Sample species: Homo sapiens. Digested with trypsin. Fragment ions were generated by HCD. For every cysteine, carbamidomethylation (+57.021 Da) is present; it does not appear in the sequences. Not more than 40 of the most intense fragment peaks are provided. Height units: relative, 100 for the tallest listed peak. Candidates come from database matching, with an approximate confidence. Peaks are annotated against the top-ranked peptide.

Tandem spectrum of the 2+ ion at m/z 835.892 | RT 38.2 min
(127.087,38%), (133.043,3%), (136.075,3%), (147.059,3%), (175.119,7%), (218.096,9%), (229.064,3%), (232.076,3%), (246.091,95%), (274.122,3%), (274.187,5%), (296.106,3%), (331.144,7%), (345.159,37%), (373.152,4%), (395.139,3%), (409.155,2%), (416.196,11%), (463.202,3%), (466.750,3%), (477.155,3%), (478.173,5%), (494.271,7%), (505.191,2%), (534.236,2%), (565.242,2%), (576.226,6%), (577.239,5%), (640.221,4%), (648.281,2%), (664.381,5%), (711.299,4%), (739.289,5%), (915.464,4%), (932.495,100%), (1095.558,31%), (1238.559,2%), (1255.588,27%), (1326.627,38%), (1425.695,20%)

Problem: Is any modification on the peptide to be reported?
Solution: Yes. What should be reported: carbamylation on the N-terminus.

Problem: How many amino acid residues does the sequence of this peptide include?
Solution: Number of residues: 15.

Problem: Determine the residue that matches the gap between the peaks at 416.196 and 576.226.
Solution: The peaks are 160.030 apart, matching cysteine (C) with carbamidomethylation with residue mass 160.031.

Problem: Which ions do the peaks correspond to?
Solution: 175.119 y1 +R, 274.187 y2 +V, 494.271 y4 +GY, 664.381 y6 +GL, 932.495 y9 +PGN, 466.750 y9^2, 1095.558 y10 +Y, 1255.588 y11 +C, 1326.627 y12 +A, 1425.695 y13 +V, 246.091 b2 +(carb)-AM, 345.159 b3 +V, 416.196 b4 +A, 576.226 b5 +C, 739.289 b6 +Y, 915.464 y9-17, 1238.559 y11-17, 218.096 a2, 711.299 a6, 232.076 internal-AC, 331.144 internal-VAC, 395.139 internal-ACY, 478.173 internal-CYPG, 133.043 imm(C(cam)), 136.075 imm(Y)

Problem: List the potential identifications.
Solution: (carb)-AMVACYPGNGLGYVR (prob. 0.99)

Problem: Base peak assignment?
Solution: m/z 932.495 is y9: the last 9 residues (PGNGLGYVR), charge 1+.

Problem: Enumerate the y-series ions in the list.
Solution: y1, y2, y4, y6, y9, y10, y11, y12 and y13.